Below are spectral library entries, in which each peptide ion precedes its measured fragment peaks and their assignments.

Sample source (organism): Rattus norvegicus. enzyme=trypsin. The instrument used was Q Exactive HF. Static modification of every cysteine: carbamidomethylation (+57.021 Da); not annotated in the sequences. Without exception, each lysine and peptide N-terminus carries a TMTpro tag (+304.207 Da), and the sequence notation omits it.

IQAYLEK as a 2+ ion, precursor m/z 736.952
'110.071','59' | '120.081','62' | '136.076','27' <imm. Y> |
'158.092','8' | '175.119','26' | '185.092','11' |
'230.170','44' | '232.141','12' | '232.177','8' |
'233.180','13' | '287.081','9' | '305.215','47' <cleaved tag> |
'323.225','54' | '348.257','9' | '376.252','22' |
'388.289','10' | '390.304','20' <a1> | '418.299','39' <b1> |
'424.289','11' | '440.283','18' | '451.320','64' <y1> |
'489.336','17' | '515.330','40' | '535.268','21' |
'539.316','17' | '546.358','29' <b2> | '548.373','11' |
'550.389','10' | '560.373','14' | '562.317','10' |
'568.313','13' | '580.363','21' <y2> | '610.352','13' |
'614.326','10' | '617.395','77' <b3> | '618.305','10' |
'675.400','8' | '682.305','36' | '690.415','18' |
'693.446','22' <y3> | '702.484','10' | '727.411','8' |
'730.479','33' | '731.391','10' | '752.465','8' <a4> |
'767.396','14' | '780.459','31' <b4> | '784.432','19' |
'795.388','22' | '804.447','9' | '841.457','10' |
'843.563','10' | '855.468','13' | '856.513','19' <y4> |
'893.544','20' <b5> | '927.548','19' <y5> | '1005.598','12' |
'1022.586','23' <b6> | '1038.583','8' <y6-17> | '1055.607','21' <y6> |
'1311.761','62' | '1317.781','100' | '1472.899','97' <p> |
'2440.316','20'
Assignment confidence: 99%

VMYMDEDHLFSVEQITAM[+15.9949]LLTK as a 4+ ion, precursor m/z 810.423
'110.071','10' <imm. H> | '120.081','4' <imm. F> | '136.076','3' <imm. Y> |
'138.055','5' | '197.128','5' | '219.080','4' <int(AM[+15.9949])> |
'230.170','3' | '233.132','4' <int(M[+15.9949]L-28)> | '240.098','3' <int(EQ-18)> |
'258.109','3' <int(EQ)> | '261.126','3' <int(M[+15.9949]L)> | '305.214','3' <cleaved tag> |
'308.160','3' | '320.128','4' <int(TAM[+15.9949])> | '325.187','4' |
'332.164','2' <int(AM[+15.9949]L)> | '404.283','4' <b1> | '433.212','2' <int(ITAM[+15.9949])> |
'451.320','30' <y1> | '535.324','3' <b2> | '552.368','67' <y2> |
'647.441','5' <y3-18> | '665.452','37' <y3> | '698.387','5' <b3> |
'760.526','3' <y4-18> | '778.536','14' <y4> | '829.430','2' <b4> |
'861.573','5' <y5-64> | '925.571','5' <y5> | '932.611','3' <y6-64> |
'944.454','6' <b5> | '996.608','2' <y6> | '1073.498','3' <b6> |
'1188.524','19' <b7> | '1297.588','11' <a8> | '1325.583','37' <b8> |
'1410.672','5' <a9> | '1438.667','37' <b9> | '1557.740','4' <a10> |
'1585.735','48' <b10> | '1644.772','3' <a11> | '1654.756','41' <b11-18> |
'1672.767','41' <b11> | '1725.828','3' | '1743.840','7' <a12> |
'1753.825','60' <b12-18> | '1771.835','27' <b12> | '1872.885','4' <a13> |
'1882.868','4' <b13-18> | '1900.879','92' <b13> | '1917.904','17' |
'2000.941','10' <a14> | '2010.925','9' <b14-18> | '2028.937','100' <b14> |
'2114.024','4' <a15> | '2125.007','3' <b15-17> | '2142.022','17' <b15> |
'2208.043','4' | '2225.057','26' <b16-18> | '2243.069','17' <b16> |
'2268.099','6' | '2296.095','9' <b17-18> | '2314.107','6' <b17> |
'2461.142','5' <b18>
Assignment confidence: 99%